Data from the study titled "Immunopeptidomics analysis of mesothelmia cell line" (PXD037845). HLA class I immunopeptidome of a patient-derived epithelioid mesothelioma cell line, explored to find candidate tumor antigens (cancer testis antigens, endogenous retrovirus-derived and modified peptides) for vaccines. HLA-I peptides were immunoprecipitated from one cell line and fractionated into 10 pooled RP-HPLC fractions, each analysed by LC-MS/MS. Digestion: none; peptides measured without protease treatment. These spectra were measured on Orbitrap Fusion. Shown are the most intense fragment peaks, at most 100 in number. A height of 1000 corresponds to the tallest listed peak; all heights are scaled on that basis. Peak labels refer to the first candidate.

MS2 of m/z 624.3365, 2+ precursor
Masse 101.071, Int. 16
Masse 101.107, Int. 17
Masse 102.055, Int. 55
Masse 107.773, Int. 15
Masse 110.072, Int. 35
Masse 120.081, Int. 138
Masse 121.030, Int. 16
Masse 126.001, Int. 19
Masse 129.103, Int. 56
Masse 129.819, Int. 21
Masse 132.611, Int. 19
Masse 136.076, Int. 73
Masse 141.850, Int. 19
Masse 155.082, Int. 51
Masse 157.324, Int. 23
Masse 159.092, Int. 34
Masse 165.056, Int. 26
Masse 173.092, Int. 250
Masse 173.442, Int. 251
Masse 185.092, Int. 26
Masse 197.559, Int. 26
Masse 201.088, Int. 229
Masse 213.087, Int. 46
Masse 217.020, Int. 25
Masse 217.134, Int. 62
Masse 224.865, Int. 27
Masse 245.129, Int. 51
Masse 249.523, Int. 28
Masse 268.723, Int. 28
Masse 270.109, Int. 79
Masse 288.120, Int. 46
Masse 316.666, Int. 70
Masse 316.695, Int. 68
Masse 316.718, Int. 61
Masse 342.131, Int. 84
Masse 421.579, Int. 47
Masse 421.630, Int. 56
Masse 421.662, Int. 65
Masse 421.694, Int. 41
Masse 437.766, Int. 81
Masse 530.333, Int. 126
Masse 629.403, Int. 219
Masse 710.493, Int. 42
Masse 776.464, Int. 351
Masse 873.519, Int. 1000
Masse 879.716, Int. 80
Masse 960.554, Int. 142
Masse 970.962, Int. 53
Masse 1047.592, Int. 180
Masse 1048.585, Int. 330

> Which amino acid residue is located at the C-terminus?
Leucine or isoleucine, L/I.

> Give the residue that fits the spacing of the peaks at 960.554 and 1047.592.
Here the gap is 87.038, a match for serine (S) with its residue mass of 87.032.

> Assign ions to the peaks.
102.055 Imm-E
120.081 Imm-F
173.092 a2+
185.092 int. SP
201.088 b2+
217.134 int. PF-CO
245.129 int. PF
270.109 b3-H2O+
288.120 b3+
530.333 y4+
629.403 y5+
776.464 y6+
873.519 y7+
960.554 y8+
1047.592 y9+

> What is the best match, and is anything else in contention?
1) AESSPFVERLL - 0.99

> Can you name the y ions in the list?
y4, y5, y6, y7, y8 and y9.

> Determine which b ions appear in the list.
b2 and b3.

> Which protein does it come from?
Endoplasmin (HSP90B1, P14625), residues 549 to 559.